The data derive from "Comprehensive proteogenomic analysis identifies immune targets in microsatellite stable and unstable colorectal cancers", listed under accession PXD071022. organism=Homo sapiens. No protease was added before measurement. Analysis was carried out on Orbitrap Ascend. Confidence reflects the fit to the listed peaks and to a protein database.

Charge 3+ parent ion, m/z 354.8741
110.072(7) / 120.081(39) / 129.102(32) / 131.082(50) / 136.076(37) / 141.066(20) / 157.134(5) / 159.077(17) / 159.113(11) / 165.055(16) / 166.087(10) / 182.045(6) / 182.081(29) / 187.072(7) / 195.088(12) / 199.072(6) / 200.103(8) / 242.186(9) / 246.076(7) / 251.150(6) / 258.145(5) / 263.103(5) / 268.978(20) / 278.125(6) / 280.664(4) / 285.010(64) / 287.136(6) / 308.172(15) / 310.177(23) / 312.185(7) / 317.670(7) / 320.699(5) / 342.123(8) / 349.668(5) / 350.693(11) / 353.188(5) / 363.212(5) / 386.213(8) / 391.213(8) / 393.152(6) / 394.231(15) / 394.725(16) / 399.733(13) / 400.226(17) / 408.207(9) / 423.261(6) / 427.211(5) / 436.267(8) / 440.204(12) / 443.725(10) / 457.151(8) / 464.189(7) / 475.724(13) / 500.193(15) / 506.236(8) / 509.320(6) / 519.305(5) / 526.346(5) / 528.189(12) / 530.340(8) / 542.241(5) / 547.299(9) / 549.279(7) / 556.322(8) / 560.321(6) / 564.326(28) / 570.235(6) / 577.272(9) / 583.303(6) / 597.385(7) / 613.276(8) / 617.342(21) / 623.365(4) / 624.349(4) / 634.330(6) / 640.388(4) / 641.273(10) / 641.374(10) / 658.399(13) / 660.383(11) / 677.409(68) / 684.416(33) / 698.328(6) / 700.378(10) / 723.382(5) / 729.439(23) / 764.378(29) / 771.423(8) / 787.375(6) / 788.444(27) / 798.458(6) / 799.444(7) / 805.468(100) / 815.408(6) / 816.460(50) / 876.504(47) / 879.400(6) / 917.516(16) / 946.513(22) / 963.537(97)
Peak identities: y1 +F (166.087), y4 +RKN (564.326), y5 +I (677.409), y6 +Q (805.468), y7 +A (876.504), y8 +S (963.537), b3 +VSA (258.145), y2-NH3 (263.103), y4-NH3 (547.299), y5-NH3 (660.383), y6-NH3 (788.444), y6-NH3(2+) (394.725), y8-NH3 (946.513), a2 (159.113), internal SAQ (287.136), internal QIRK (526.346), imm(F) (120.081)
Sequences that fit: {"VSAQIRKNF": "99%"}
Elemental formula: C47H79N15O13
Calculated mass: 1061.5982 Da
Bonds covered: 6 of 8
Organism: Homo sapiens
Likely interfering peptide: IADM[Oxidation]GHLKY (3+, m/z 355.18): y1 (182.081), y2 (310.177), y3 (423.261), y4 (560.321), y5 (617.342), b6 (641.273), y6 (764.378), y7 (879.400)